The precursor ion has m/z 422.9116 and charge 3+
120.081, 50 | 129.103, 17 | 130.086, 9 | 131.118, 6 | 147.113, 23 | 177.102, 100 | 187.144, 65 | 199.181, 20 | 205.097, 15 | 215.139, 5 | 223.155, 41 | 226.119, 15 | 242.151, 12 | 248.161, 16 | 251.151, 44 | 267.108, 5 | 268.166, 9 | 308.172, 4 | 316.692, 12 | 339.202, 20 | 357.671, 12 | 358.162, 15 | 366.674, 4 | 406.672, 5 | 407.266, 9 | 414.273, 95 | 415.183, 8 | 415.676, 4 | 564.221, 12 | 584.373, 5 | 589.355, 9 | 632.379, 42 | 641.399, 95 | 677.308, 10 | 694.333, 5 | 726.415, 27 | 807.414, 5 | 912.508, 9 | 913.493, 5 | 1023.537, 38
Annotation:
- 147.113: y1+
- 248.161: y2+
- 589.355: y5+
- 726.415: y6+
- 807.414: b6+
- 129.103: y1-H2O+
- 130.086: y1-NH3+
- 199.181: a2+
Candidates, best first:
1. LLQWHELVTK | 99%
Modifications: none; Elemental formula: C60H95N15O15; Calculated monoisotopic mass: 1265.7132 Da; Precursor mass error: -0.2 ppm; Matched intensity: 14%; Bonds covered: 5 of 9; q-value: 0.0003; Precursor neutral mass: 1265.713 Da

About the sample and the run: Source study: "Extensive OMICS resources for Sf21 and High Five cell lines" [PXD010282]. Species in the dataset: Spodoptera frugiperda and Trichoplusia ni. The sample: strain: High Five; material: cells; extract: tryptic peptides, high pH reversed-phase prefractionated; method: MaxQuant Andromeda peak list, HCD FTMS. The protein sample was treated with trypsin for digestion. These are deconvoluted peaks, so an ion of higher charge, the precursor included, can appear at its 1+ m/z.